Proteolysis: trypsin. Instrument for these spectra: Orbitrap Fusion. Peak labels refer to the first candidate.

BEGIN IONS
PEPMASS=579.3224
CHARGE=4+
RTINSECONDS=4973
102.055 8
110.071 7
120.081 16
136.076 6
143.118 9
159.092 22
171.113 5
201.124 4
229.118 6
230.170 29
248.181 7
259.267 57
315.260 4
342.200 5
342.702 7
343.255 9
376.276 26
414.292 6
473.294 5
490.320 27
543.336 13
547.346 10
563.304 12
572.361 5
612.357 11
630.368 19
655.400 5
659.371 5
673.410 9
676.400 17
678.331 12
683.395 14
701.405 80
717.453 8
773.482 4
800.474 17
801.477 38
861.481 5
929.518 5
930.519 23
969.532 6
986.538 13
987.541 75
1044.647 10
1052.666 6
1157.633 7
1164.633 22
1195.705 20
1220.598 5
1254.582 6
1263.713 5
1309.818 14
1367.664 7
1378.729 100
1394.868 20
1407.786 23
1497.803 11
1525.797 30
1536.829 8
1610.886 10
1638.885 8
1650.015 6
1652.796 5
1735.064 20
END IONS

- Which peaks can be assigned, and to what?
  b8 1378.73; internal-N[+0.9840]EK[+229.1629]V 701.41; b9 1525.80; tag ion 230.17; y2 490.32; y1 376.28; b6 1164.63; W immonium 159.09; y3 676.40; F immonium 120.08; b4 678.33; b3 563.30; a9 1497.80; a10 1610.89; E immonium 102.06; b10 1638.89; parent++ 1157.63; y2-NH3 473.29; y3-NH3 659.37; b7 1263.71; internal-K[+229.1629]VD 572.36

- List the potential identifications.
  [+229.1629]-AFDN[+0.9840]EK[+229.1629]VDFLWNK[+229.1629]
Certainty: confident, 99%

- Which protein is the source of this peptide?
  Thioredoxin reductase (trxB, P80880), residues 190 to 202.

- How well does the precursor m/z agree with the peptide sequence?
  Error in ppm: -0.4 (calculated m/z 579.3226).